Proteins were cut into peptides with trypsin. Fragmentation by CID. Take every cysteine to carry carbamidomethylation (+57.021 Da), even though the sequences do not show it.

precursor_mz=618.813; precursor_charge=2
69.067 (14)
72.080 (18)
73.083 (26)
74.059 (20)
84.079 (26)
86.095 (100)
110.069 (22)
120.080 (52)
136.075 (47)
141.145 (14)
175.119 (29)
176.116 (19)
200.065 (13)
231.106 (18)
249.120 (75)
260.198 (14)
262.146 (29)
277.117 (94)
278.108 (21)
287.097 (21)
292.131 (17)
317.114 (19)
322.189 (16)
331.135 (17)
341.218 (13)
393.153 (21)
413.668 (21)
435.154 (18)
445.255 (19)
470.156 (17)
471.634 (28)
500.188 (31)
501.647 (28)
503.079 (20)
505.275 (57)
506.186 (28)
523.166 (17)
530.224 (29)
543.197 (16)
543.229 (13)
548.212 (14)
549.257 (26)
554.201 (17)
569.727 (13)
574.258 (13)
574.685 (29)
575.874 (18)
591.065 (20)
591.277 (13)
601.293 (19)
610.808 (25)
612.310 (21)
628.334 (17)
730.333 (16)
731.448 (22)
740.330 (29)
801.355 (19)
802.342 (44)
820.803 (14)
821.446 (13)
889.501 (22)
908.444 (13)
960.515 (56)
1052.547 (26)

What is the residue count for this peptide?
11 residues long.

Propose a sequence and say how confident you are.
FEDNILGSVSR
Assignment confidence: 0.98

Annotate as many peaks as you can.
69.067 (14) ?
72.080 (18) imm(V)
73.083 (26) ?
74.059 (20) ?
84.079 (26) ?
86.095 (100) imm(L/I)
110.069 (22) ?
120.080 (52) imm(F)
136.075 (47) ?
141.145 (14) ?
175.119 (29) y1
176.116 (19) ?
200.065 (13) ?
231.106 (18) ?
249.120 (75) a2
260.198 (14) ?
262.146 (29) y2
277.117 (94) b2
278.108 (21) ?
287.097 (21) ?
292.131 (17) ?
317.114 (19) ?
322.189 (16) ?
331.135 (17) ?
341.218 (13) NIL internal
393.153 (21) ?
413.668 (21) ?
435.154 (18) ?
445.255 (19) ?
470.156 (17) ?
471.634 (28) ?
500.188 (31) ?
501.647 (28) ?
503.079 (20) ?
505.275 (57) y5
506.186 (28) b4
523.166 (17) ?
530.224 (29) ?
543.197 (16) ?
543.229 (13) ?
548.212 (14) ?
549.257 (26) ?
554.201 (17) ?
569.727 (13) ?
574.258 (13) ?
574.685 (29) ?
575.874 (18) ?
591.065 (20) ?
591.277 (13) ?
601.293 (19) ?
610.808 (25) ?
612.310 (21) ?
628.334 (17) ?
730.333 (16) ?
731.448 (22) y7
740.330 (29) ?
801.355 (19) ?
802.342 (44) ?
820.803 (14) ?
821.446 (13) ?
889.501 (22) ?
908.444 (13) ?
960.515 (56) y9
1052.547 (26) ?

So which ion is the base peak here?
It is imm(L/I) at m/z 86.095: the immonium ion of leucine or isoleucine.

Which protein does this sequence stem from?
Universal stress protein (uspA, I3R6W5), residues 114 to 124.

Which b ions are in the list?
b2 and b4.

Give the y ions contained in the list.
y1, y2, y5, y7 and y9.